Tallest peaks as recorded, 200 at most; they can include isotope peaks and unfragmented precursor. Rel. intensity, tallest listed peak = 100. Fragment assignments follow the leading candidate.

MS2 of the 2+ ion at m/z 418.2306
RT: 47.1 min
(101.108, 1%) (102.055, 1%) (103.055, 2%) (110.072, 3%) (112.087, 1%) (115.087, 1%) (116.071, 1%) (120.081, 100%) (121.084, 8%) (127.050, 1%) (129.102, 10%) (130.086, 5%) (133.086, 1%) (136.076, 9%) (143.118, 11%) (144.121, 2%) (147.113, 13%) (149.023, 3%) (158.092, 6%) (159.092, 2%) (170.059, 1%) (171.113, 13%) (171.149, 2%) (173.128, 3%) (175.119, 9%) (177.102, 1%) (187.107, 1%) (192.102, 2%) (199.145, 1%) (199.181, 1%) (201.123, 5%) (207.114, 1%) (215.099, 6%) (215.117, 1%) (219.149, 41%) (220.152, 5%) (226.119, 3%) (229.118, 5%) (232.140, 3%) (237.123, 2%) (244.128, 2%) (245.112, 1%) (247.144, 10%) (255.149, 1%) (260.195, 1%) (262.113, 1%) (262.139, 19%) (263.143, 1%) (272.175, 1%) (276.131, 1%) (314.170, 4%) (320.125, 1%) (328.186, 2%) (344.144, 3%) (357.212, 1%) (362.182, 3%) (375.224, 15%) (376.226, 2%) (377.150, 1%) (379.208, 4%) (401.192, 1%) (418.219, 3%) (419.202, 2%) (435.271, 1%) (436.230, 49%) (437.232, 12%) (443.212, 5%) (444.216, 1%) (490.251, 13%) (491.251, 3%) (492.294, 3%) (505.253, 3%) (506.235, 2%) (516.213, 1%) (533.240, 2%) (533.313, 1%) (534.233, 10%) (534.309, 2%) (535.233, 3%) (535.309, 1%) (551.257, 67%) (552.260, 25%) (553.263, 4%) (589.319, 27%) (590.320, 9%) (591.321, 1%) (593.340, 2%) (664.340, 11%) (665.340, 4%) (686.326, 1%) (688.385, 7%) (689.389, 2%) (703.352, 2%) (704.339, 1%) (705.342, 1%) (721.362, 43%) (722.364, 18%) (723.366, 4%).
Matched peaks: 147.113 (y1), 262.139 (y2), 375.224 (y3), 490.251 (y4), 589.319 (y5), 688.385 (y6), 247.144 (b2), 129.102 (y1-H2O), 130.086 (y1-NH3), 244.128 (y2-H2O), 245.112 (y2-NH3), 357.212 (y3-H2O), 219.149 (a2), 171.149 (int. VV-CO), 199.145 (int. VV), 201.123 (int. DL-CO), 229.118 (int. DL), 314.170 (int. VVD), 328.186 (int. VDL), 344.144 (int. DLD), 443.212 (int. VDLD), 101.108 (immonium K), 120.081 (immonium F), 121.084 (immonium F M+1), 220.152 (a2 M+1), 263.143 (y2 M+1), 376.226 (y3 M+1), 444.216 (int. VDLD M+1), 491.251 (y4 M+1), 590.320 (y5 M+1), 591.321 (y5 M+2), 689.389 (y6 M+1)
Match: FVVDLDK, confident
PTMs: none
Share of listed intensity explained: 46%
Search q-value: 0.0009
Source protein: 26S proteasome regulatory subunit 8 (Rpt6, O18413)
Neutral mass: 834.447 Da
Order taken from the database: none

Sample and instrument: In terms of species, the sample is from Drosophila melanogaster. Protease: trypsin. How were the spectra acquired? On Q Exactive, using HCD.